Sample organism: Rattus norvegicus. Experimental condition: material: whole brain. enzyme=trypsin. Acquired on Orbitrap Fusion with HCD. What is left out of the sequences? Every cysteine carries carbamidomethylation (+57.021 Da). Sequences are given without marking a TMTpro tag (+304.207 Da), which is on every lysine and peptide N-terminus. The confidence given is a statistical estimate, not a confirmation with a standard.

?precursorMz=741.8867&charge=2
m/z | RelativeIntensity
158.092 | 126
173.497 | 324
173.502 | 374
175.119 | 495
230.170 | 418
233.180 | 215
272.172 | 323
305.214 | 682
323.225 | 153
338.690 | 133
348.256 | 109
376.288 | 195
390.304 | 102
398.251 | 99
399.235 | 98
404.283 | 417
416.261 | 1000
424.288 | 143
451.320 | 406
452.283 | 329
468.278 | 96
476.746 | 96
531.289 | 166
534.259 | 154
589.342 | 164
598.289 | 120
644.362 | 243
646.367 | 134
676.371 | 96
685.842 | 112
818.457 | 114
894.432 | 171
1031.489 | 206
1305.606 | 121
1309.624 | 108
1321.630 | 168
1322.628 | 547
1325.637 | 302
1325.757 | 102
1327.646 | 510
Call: FHSFEDQLR
Certainty: secure
Chemical formula: C61[13C]7H100N16[15N]2O19; Precursor error: +0.1 ppm; Backbone bonds with an ion: 7 of 8; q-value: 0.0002; Observed mass: 1481.759 Da
Fragment annotation:
m/z 158.092: y1-NH3
m/z 175.119: y1
m/z 305.214: intact tag
m/z 398.251: y3-H2O
m/z 399.235: y3-NH3
m/z 416.261: y3
m/z 424.288: a1
m/z 452.283: b1
m/z 476.746: b5^2
m/z 531.289: y4
m/z 534.259: b6^2
m/z 589.342: b2
m/z 598.289: b7^2
m/z 676.371: b3
m/z 894.432: y7
m/z 1031.489: y8